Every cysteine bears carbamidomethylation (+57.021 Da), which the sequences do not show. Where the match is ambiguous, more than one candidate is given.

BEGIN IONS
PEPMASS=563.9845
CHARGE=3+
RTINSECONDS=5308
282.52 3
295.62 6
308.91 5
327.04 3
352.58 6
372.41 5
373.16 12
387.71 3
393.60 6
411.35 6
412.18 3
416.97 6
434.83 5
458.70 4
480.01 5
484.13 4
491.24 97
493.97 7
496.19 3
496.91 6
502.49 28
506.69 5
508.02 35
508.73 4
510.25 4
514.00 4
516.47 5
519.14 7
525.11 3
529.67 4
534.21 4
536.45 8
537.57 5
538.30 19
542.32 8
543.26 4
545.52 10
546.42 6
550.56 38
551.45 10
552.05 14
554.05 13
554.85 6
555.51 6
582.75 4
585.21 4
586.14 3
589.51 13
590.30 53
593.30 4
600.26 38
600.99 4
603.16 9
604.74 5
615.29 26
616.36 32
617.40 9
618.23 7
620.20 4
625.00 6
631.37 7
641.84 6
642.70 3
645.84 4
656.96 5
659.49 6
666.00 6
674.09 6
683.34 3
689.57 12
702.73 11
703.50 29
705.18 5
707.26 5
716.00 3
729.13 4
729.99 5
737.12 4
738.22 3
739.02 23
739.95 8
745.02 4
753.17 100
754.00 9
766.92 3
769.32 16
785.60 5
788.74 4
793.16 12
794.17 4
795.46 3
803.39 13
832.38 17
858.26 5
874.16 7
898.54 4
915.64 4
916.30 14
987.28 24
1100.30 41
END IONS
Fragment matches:
491.24	y4
538.30	y9(2+)
550.56	b9(2+)
590.30	y5
600.26	b10(2+)
615.29	b5
703.50	y6
753.17	y12(2+)
769.32	b13(2+)
832.38	y7
858.26	b7
987.28	b8
1100.30	b9
Candidates:
#1 ALPFWNEEIVPQIK[Label:13C(6)] [0.99]
Mods: a heavy SILAC label on K14; Molecular formula: C75[13C]6H122N18O21; Theoretical neutral mass: 1688.9233 Da; Precursor mass error: +4.9 ppm; Explained intensity: 45%; Cleavages seen: 7 of 13; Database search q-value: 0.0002; Protein match: Phosphoglycerate mutase 1 (Pgam1, Q9DBJ1); Protein positions: 163-176; Organism: Mus musculus; Residues the ladder does not order: A1-L2, P3-W5, N6-E7, P11-I13

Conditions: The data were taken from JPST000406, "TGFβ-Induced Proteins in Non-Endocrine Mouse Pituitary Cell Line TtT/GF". Sample species: Mus musculus. The peptides come from proteins digested with trypsin. The data come from LTQ Orbitrap. The fragment scans are low resolution (about ±0.5 m/z).